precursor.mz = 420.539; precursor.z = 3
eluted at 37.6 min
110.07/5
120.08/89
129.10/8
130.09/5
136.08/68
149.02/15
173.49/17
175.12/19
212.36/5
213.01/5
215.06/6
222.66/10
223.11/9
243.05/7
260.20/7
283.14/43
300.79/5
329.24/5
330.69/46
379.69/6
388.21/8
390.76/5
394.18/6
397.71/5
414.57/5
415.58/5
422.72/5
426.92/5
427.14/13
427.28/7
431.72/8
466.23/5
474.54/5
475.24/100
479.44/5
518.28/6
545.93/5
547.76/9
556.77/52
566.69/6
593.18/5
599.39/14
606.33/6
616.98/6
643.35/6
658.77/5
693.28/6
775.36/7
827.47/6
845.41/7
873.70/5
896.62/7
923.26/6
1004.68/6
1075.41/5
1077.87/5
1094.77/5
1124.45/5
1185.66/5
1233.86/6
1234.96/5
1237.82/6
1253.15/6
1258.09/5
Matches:
  FYSSDSELRR - very strong
Mods: none
Monoisotopic mass: 1258.5942 Da
Matched intensity: 61%
Bonds covered: 7 of 9
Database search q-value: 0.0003
Protein: Folate gamma-glutamyl hydrolase (CHLRE_07g315050v5, A0A2K3DIM0)
Protein positions: 11-20
Precursor neutral mass: 1258.595 Da
Order not fixed by the main ion series: S6-E7, L8-R9
Annotated peaks: 175.12 y1; 222.66 y3^2; 330.69 y5^2; 388.21 y6^2; 431.72 y7^2; 475.24 y8^2; 556.77 y9^2; 427.28 y3-NH3; 643.35 y5-NH3; 379.69 y6-NH3^2; 845.41 y7-NH3; 422.72 y7-H2O^2; 466.23 y8-H2O^2; 547.76 y9-H2O^2; 283.14 a2; 120.08 imm(F); 136.08 imm(Y)

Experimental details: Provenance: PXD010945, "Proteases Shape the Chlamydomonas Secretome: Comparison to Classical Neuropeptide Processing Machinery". The sample originates from Chlamydomonas reinhardtii. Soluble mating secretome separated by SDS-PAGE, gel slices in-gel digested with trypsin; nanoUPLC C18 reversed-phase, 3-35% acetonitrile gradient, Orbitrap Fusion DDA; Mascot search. Digestion was done with trypsin. Data were collected on Orbitrap Fusion.